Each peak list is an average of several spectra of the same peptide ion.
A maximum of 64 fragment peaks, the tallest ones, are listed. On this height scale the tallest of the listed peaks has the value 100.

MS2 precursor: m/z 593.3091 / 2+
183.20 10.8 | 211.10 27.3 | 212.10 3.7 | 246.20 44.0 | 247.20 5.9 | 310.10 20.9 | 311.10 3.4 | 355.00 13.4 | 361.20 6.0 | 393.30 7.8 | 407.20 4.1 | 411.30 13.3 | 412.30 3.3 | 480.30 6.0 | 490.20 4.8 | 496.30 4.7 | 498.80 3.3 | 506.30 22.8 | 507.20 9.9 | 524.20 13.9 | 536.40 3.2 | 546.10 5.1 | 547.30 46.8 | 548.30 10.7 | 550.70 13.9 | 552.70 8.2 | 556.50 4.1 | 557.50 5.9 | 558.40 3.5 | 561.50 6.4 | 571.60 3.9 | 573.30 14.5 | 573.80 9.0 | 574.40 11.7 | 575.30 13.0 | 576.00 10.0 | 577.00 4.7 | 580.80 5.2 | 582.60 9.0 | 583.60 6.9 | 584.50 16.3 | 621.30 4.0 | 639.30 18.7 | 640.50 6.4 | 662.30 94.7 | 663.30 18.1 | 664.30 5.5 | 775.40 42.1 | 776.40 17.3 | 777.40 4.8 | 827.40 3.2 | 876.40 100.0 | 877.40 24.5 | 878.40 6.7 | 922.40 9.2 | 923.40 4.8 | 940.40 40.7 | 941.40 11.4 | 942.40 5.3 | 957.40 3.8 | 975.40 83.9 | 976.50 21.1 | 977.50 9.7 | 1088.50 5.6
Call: PLVTIDGEDAR, probability 0.99
Molecular formula: C50H84N14O19
Theoretical neutral mass: 1184.6037 Da
Cleavages seen: 9 of 10
Protein's organism: Escherichia coli
Explained peaks: 183.20 = a2, 211.10 = b2, 246.20 = y2, 310.10 = b3, 361.20 = y3, 393.30 = b4-H2O, 411.30 = b4, 412.30 = b4 isotope, 490.20 = y4, 496.30 = a5, 506.30 = b5-H2O, 507.20 = b5-H2O isotope, 524.20 = b5, 547.30 = y5, 548.30 = y5 isotope, 584.50 = precursor-H2O++, 621.30 = b6-H2O, 639.30 = b6, 662.30 = y6, 663.30 = y6 isotope, 775.40 = y7, 776.40 = y7 isotope, 876.40 = y8, 877.40 = y8 isotope, 922.40 = b9-H2O, 923.40 = b9-H2O isotope, 940.40 = b9, 941.40 = b9 isotope, 957.40 = y9-H2O, 975.40 = y9, 976.50 = y9 isotope, 1088.50 = y10

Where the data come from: Organism of origin: Escherichia coli. Tandem mass spectra were obtained by CID. The fragment scans are low resolution (about ±0.5 m/z).